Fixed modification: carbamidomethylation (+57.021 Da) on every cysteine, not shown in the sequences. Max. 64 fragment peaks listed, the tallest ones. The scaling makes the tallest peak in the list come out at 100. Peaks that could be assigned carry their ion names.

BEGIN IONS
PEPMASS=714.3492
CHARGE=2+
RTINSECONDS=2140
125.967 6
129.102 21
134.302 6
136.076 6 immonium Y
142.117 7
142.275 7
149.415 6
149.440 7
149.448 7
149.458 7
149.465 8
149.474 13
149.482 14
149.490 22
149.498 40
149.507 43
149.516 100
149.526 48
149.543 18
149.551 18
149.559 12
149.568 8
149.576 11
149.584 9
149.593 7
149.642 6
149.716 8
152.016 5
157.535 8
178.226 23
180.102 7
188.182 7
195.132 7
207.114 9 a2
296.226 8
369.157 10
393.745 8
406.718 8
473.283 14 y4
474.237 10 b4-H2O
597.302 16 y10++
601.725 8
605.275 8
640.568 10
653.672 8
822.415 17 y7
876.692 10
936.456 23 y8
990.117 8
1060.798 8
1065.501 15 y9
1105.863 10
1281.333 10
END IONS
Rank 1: AYKENAYDALNR (0.90)
Modified residues: none | Protein match: Glideosome-associated connector (PBANKA_1137800, A0A509APX7) | Protein positions: 48-59

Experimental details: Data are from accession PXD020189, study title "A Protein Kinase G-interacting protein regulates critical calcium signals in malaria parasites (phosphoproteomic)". Organism: Plasmodium berghei ANKA. Experimental condition: strain: ANKA. Cleaved with trypsin. The experiment used Orbitrap Fusion Lumos as its mass spectrometer.